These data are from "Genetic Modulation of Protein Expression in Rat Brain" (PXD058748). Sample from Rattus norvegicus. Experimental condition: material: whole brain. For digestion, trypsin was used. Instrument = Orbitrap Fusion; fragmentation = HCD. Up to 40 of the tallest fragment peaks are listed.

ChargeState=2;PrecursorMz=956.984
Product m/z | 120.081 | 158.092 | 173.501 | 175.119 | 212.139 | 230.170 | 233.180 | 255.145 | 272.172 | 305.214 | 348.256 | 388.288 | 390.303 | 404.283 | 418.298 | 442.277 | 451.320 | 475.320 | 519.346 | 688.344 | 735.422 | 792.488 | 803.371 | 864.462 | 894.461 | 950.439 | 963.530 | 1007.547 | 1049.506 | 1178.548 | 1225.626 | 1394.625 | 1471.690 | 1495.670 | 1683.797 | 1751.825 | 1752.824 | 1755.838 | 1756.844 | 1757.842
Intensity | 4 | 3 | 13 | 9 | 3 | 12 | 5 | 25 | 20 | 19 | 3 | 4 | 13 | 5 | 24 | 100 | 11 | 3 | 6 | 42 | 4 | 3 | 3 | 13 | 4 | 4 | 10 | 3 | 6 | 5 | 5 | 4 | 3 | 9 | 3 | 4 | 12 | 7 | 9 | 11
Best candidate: [TMTpro]-LTSEEVFDMDGIPR
Reliability: very strong, 99%
Next best: n/a
Monoisotopic mass: 1911.9573 Da
Share of listed intensity explained: 74%
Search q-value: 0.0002
Taxon: Rattus norvegicus
Measured neutral mass: 1911.953 Da
Order not shown by the fragments: S3-E4, M9-D10, G11-I12
What each peak is: 120.081 (immonium F), 158.092 (y1-NH3), 175.119 (y1), 255.145 (y2-NH3), 272.172 (y2), 305.214 (cleaved tag), 390.303 (a1), 418.298 (b1), 442.277 (y4), 519.346 (b2), 688.344 (y6), 735.422 (b4), 803.371 (y7), 864.462 (b5), 950.439 (y8), 963.530 (b6), 1049.506 (y9), 1178.548 (y10), 1225.626 (b8), 1394.625 (y12), 1471.690 (b10), 1495.670 (y13)